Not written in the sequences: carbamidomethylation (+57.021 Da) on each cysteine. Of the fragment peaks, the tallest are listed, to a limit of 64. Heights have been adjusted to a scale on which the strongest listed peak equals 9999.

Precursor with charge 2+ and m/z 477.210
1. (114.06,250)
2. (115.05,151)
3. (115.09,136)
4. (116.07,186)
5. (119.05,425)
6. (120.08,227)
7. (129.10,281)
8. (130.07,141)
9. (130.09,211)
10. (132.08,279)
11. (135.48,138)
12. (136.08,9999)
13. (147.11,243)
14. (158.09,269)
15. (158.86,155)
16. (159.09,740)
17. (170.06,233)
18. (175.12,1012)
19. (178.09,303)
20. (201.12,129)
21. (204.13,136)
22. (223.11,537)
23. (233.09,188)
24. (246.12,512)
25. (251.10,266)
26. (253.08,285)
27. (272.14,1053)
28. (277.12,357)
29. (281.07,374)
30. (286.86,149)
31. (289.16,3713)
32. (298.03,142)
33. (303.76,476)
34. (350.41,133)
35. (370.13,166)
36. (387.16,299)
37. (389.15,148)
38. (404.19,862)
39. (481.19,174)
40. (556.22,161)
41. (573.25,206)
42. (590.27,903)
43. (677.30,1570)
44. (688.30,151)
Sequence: [Acetyl]-AYSWDNR
How sure: 99%
Calculated monoisotopic mass: 952.4039 Da
Intensity explained: 79%
Bonds covered: 6 of 6
Residues whose order the peaks leave open: none
Marked peaks:
114.06 b1
136.08 immonium Y
158.09 y1-NH3
159.09 immonium W
175.12 y1
223.11 int. YS-CO
233.09 int. YS-H2O
251.10 int. YS
272.14 y2-NH3
277.12 b2
289.16 y2
387.16 y3-NH3
389.15 int. SWD
404.19 y3
573.25 y4-NH3
590.27 y4
677.30 y5

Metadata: Species sampled: Drosophila melanogaster. The study asks how Drosophila Neuroligin 2 (DNlg2) controls F-actin assembly at the neuromuscular junction. Mass spectrometry was used to find DNlg2-interacting proteins. One experiment used GFP-Trap pull-down of EGFP-tagged DNlg2 against a GFP-only control. The other used GST pull-downs of the extracellular and intracellular DNlg2 fragments incubated with adult fly head lysate. Sample details: extract: affinity pull-down. Cleavage enzyme: trypsin. Acquisition: HCD on Q Exactive.